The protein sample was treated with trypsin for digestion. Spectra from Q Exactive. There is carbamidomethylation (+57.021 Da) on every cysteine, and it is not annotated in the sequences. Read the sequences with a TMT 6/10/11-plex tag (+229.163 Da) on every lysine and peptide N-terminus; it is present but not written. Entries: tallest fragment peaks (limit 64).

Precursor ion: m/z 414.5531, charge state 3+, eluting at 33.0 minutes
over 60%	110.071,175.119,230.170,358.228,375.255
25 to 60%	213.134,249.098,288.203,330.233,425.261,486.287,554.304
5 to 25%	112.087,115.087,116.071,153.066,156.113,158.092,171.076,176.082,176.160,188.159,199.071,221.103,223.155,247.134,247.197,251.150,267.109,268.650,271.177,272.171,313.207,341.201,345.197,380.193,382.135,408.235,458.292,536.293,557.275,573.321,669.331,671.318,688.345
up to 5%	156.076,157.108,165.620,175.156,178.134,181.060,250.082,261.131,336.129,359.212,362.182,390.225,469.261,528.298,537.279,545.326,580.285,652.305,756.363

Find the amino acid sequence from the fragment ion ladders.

For precursor m/z 414.5531 and charge 3+: neutral mass 1240.637 Da.

y ions, from the C-terminus, starting at water plus a proton (19.018):
y1 175.119: +156.101 = R
y2 288.203: +113.084 = L/I
y3 425.261: +137.058 = H
y4 554.304: +129.043 = E
y5 669.331: +115.027 = perhaps D
y6 756.363: +87.032 = S
MH+ - last y ion: 485.28 = perhaps Q + Q, after taking off the terminal +229.16

For the b series, read from the N-terminus and start from a proton (1.007):
b1 358.228: +357.221 = Q with the terminal +229.16
b2 486.287: +128.059 = Q
b3 573.321: +87.034 = S
b4 688.345: +115.024 = perhaps D

Reading, N- to C-terminus: QQS[115.024]EHLR (unresolved stretches are given as masses). Any L could be I.

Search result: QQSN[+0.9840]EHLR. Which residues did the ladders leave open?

- N[+0.9840]: calculated 115.027, observed 115.024
The whole peptide comes to 1240.636 Da, against 1240.637 measured.

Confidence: confident
Peaks accounted for: {"y1": 175.119, "y2": 288.203, "y3": 425.261, "y3^2": 213.134, "y4": 554.304, "y5": 669.331, "y6": 756.363, "b1": 358.228, "b2": 486.287, "b3": 573.321, "b4": 688.345, "y1-H2O": 157.108, "y1-NH3": 158.092, "y2-NH3": 271.177, "y3-NH3": 408.235, "y4-H2O": 536.293, "y4-NH3": 537.279, "y4-H2O^2": 268.650, "y5-NH3": 652.305, "b2-NH3": 469.261, "b4-NH3": 671.318, "a1": 330.233, "a2": 458.292, "a3": 545.326, "int(HL-CO)": 223.155, "int(EH-H2O)": 249.098, "int(HL)": 251.150, "int(EH)": 267.109, "int(EHL-H2O)": 362.182, "int(EHL)": 380.193, "int(N[+0.9840]EH)": 382.135, "immonium H": 110.071, "immonium R-NH3": 112.087, "intact tag": 230.170}